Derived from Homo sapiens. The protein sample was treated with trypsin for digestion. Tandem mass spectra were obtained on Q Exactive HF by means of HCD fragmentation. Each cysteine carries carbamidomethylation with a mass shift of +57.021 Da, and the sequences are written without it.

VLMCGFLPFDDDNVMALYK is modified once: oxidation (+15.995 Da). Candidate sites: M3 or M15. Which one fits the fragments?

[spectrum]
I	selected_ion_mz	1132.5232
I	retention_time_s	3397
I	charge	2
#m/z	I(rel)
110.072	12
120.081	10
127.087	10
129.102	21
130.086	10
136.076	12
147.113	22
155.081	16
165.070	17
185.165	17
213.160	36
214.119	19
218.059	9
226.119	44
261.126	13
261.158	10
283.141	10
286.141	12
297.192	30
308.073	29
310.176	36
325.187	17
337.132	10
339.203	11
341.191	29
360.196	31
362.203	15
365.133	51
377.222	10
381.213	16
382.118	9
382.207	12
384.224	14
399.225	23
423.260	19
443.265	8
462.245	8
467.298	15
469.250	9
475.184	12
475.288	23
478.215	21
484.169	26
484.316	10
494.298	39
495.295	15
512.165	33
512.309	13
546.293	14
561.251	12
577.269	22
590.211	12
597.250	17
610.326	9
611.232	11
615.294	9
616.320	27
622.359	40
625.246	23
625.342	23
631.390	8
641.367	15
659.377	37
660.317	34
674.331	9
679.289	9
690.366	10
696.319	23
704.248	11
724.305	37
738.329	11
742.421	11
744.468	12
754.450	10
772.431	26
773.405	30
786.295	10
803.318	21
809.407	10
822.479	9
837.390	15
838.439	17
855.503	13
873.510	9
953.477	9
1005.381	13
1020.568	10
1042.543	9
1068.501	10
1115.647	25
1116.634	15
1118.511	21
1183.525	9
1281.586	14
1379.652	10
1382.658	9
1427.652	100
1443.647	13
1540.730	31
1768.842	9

The modification lies on M3, hence VLM[Oxidation]CGFLPFDDDNVMALYK. A fit to b3 at 360.196, y12 at 1427.652 and y13 at 1540.730 is obtained with M3 and not with M15.

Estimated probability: 0.99
Interpreted peaks: y1 147.113, y2 310.176, y3 423.260, y4 494.298, y5 625.342, y7 838.439, y8 953.477, y9 1068.501, y10 1183.525, y12 1427.652, y13 1540.730, b2 213.160, b3 360.196, b7 837.390, y1-H2O 129.102, y1-NH3 130.086, b6-CH4SO 660.317, b7-CH4SO 773.405, a2 185.165, a7 809.407, int(PFDD) 475.184, int(CGFL) 478.215, int(M[Oxidation]CGF) 512.165, int(PFDDD) 590.211, int(PFDDDN) 704.248, Imm-F 120.081, Imm-Y 136.076